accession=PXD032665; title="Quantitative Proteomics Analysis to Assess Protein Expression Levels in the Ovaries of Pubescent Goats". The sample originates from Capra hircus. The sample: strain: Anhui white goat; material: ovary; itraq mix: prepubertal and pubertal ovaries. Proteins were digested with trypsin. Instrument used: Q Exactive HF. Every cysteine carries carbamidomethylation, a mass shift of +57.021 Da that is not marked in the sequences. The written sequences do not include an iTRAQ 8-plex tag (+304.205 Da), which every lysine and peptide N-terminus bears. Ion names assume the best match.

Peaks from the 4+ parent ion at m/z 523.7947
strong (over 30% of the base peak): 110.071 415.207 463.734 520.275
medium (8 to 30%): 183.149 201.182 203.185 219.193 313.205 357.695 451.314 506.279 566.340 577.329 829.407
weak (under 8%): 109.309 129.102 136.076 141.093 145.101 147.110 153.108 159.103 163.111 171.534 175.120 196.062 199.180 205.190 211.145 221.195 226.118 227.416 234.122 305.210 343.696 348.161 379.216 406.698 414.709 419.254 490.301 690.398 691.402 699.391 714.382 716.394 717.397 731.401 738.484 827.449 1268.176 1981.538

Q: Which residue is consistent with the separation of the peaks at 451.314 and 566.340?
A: The interval measures 115.026 and matches aspartate (D), residue mass 115.027.

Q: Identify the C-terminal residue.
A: Lysine (K).

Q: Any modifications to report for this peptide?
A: Negative.

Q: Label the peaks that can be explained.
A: 451.314 = y1 +K; 566.340 = y2 +D; 827.449 = y4 +NF; 419.254 = b1 +N; 577.329 = b3 +TG; 714.382 = b4 +H; 357.695 = b4(2+); 829.407 = b5 +D; 415.207 = b5(2+); 463.734 = b6(2+) +P; 520.275 = b7(2+) +I; 406.698 = b5-NH3(2+); 183.149 = PI-CO internal; 211.145 = PI internal; 110.071 = immonium H; 305.210 = intact tag

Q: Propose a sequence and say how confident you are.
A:
- NTGHDPIILNFDK [very high]

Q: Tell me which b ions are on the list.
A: b1, b3, b4, b5, b6 and b7.

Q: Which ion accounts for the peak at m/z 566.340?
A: That peak, m/z 566.340, is y2: the last 2 residues (DK), charge 1+.

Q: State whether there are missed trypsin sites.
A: None were missed.